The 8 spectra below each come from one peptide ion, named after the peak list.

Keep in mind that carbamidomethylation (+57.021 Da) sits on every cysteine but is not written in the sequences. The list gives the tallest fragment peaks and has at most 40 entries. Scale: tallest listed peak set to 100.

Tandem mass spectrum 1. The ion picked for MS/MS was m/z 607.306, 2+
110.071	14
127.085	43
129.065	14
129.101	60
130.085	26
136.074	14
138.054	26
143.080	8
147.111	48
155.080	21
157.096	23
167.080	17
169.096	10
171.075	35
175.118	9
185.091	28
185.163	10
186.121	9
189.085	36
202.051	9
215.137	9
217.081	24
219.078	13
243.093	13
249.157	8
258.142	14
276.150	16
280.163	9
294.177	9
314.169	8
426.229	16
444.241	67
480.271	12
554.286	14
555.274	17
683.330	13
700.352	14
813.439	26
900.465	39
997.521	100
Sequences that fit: {"TDPSLQQPAEK": 0.99}
Modified residues: none
Matched peaks: 997.521 y(9); 444.241 y(4); 129.101 y(1)-H2O; 147.111 y(1); 900.465 y(8); 189.085 a(2); 185.091 int(PS); 813.439 y(7); 130.085 y(1)-NH3; 217.081 b(2); 157.096 int(PS-CO); 555.274 y(5)-NH3; 167.080 int(PS-H2O); 426.229 y(4)-H2O; 276.150 y(2); 700.352 y(6); 258.142 y(2)-H2O; 554.286 y(5)-H2O; 683.330 y(6)-NH3; 169.096 int(PA)

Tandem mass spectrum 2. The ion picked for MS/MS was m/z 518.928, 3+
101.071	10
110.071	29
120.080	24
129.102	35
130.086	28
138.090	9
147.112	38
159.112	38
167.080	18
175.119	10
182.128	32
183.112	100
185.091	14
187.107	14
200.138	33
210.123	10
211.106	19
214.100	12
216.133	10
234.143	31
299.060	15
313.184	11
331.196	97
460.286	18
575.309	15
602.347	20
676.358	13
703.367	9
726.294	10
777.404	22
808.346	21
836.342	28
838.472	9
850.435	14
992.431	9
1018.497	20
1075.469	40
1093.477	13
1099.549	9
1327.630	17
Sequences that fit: {"QVGGNCTHVGTIPSK": 0.99}
Modified residues: only the fixed ones
Matched peaks: 331.196 y(3); 147.112 y(1); 129.102 y(1)-H2O; 200.138 a(2); 234.143 y(2); 110.071 Imm-H; 130.086 y(1)-NH3; 836.342 b(8)-H2O; 602.347 y(6); 211.106 b(2)-NH3; 167.080 int(PS-H2O); 1327.630 y(13); 185.091 int(PS); 1093.477 b(11)-H2O; 313.184 y(3)-H2O; 210.123 b(2)-H2O; 216.133 y(2)-H2O; 101.071 a(1); 838.472 y(8); 992.431 b(10)-H2O; 1099.549 y(10)

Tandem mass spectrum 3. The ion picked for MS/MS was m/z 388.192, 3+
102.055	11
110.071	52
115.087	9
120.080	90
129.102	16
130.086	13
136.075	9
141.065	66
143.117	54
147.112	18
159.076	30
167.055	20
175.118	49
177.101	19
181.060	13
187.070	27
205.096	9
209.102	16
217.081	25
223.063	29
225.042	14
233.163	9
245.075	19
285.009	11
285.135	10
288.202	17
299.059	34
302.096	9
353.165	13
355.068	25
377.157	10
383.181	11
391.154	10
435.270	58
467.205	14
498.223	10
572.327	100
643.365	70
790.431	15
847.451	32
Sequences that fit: {"ADEGFAHFLR": 0.99}
Modified residues: none
Matched peaks: 572.327 y(4); 120.080 Imm-F; 643.365 y(5); 435.270 y(3); 110.071 Imm-H; 175.118 y(1); 847.451 y(7); 159.076 a(2); 187.070 b(2); 217.081 int(DE-CO); 177.101 int(GF-CO); 245.075 int(DE); 288.202 y(2); 209.102 int(AH); 790.431 y(6); 102.055 Imm-E; 285.135 int(HF); 302.096 int(DEG); 205.096 int(GF)

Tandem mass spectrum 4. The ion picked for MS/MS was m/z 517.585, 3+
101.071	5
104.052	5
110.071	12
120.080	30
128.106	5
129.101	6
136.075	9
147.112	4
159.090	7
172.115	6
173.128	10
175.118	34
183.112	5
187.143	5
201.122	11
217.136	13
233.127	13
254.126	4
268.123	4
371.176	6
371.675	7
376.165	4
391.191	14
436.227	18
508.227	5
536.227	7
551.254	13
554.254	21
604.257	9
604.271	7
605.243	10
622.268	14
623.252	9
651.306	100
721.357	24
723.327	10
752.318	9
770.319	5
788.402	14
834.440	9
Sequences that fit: {"QTWHSFIPYTDR": 0.90}
Modified residues: none
Matched peaks: 651.306 y(5); 175.118 y(1); 120.080 Imm-F; 554.254 y(4); 391.191 y(3); 622.268 b(5)-H2O; 110.071 Imm-H; 623.252 b(5)-NH3; 136.075 Imm-Y; 536.227 b(4)-NH3; 159.090 Imm-W; 770.319 b(6)-NH3; 101.071 a(1); 268.123 b(4)-H2O++

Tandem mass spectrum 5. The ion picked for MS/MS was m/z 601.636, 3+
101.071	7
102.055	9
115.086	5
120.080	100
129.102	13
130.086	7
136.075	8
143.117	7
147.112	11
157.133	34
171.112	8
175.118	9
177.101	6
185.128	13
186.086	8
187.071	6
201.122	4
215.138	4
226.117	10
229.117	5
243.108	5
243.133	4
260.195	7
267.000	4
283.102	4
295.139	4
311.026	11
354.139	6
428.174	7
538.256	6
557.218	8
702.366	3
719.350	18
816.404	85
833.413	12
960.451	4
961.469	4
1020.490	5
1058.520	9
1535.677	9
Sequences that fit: {"AIANGQVEGFPSQDELK": 0.90}
Modified residues: none | Protein match: Translation elongation factor EF-3 (DASC09_002270, A0AAV5QDZ7)
Matched peaks: 120.080 Imm-F; 816.404 y(7); 157.133 a(2); 719.350 y(6); 129.102 y(1)-H2O; 185.128 b(2); 147.112 y(1); 102.055 Imm-E; 186.086 int(AN); 557.218 int(PSQDE); 260.195 y(2); 101.071 Imm-Q; 428.174 int(PSQD); 130.086 y(1)-NH3; 187.071 int(EG); 538.256 b(6)-NH3; 229.117 int(VE); 243.108 int(ANG); 1020.490 y(9); 215.138 int(EL-CO); 201.122 int(VE-CO); 243.133 int(EL)

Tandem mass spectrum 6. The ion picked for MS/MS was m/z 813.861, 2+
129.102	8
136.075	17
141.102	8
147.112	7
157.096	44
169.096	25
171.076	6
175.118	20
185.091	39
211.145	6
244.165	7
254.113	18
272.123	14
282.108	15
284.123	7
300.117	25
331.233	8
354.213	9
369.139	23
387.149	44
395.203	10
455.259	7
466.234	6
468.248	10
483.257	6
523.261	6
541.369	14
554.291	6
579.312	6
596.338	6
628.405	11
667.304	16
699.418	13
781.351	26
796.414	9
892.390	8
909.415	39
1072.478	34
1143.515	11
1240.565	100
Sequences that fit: {"SPSDPAYQNGSQGYR": 0.99}
Modified residues: none
Matched peaks: 1240.565 y(11); 387.149 b(4); 157.096 a(2); 909.415 y(8); 185.091 b(2); 1072.478 y(9); 781.351 y(7); 300.117 int(PSD); 169.096 int(PA); 369.139 b(4)-H2O; 175.118 y(1); 254.113 b(3)-H2O; 136.075 Imm-Y; 667.304 y(6); 282.108 int(PSD-H2O); 272.123 b(3); 1143.515 y(10); 395.203 y(3); 141.102 int(PA-CO); 892.390 y(8)-NH3; 284.123 int(DPA); 523.261 y(4)

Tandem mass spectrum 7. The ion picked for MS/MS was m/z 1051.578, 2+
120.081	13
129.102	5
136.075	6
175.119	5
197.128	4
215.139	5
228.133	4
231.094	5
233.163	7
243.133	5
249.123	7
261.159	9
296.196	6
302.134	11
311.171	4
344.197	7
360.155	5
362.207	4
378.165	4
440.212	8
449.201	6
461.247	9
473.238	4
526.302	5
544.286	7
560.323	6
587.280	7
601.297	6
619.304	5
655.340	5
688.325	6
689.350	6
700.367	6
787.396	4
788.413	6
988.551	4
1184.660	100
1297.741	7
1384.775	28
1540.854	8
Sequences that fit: {"IFTEAGVSIPVTVVEVTANR": 0.99}
Modified residues: none
Matched peaks: 1184.660 y(11); 1384.775 y(13); 120.081 Imm-F; 302.134 int(TEA); 261.159 b(2); 461.247 y(4); 1540.854 y(15); 233.163 a(2); 344.197 b(3)-H2O; 544.286 b(5)-H2O; 1297.741 y(12); 249.123 int(FT); 788.413 y(7); 449.201 int(FTEA); 700.367 b(7)-H2O; 560.323 y(5); 601.297 b(6)-H2O; 689.350 y(6); 175.119 y(1); 360.155 int(FTE-H2O); 619.304 b(6); 473.238 b(4)-H2O; 362.207 b(3); 197.128 int(PV); 228.133 int(AGV); 378.165 int(FTE); 988.551 y(9); 787.396 b(8)-H2O

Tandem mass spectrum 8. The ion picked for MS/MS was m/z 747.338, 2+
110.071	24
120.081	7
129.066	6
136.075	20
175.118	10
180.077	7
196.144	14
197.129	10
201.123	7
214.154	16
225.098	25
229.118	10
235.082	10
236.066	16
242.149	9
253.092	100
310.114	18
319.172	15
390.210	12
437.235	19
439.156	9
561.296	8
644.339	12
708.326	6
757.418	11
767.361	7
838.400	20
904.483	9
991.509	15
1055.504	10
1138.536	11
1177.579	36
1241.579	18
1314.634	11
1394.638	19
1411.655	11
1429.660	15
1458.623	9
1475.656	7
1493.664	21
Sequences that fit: {"DHGESFLM(+15.99)LESGR": 0.99}
Modified residues: oxidation on M8
Matched peaks: 253.092 b(2); 1177.579 y(11)-CH4SO; 225.098 a(2); 110.071 Imm-H; 1493.664 parent; 1241.579 y(11); 310.114 b(3); 319.172 y(3); 644.339 y(6)-CH4SO; 1314.634 y(12)-CH4SO; 757.418 y(7)-CH4SO; 235.082 b(2)-H2O; 1055.504 y(9); 175.118 y(1); 904.483 y(8)-CH4SO; 439.156 b(4); 561.296 y(5); 120.081 Imm-F; 708.326 y(6)

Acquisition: Proteolytic enzyme: trypsin. Recorded on Q Exactive. Processing: isotope clusters collapsed and converted to charge 1; other peaks left as measured.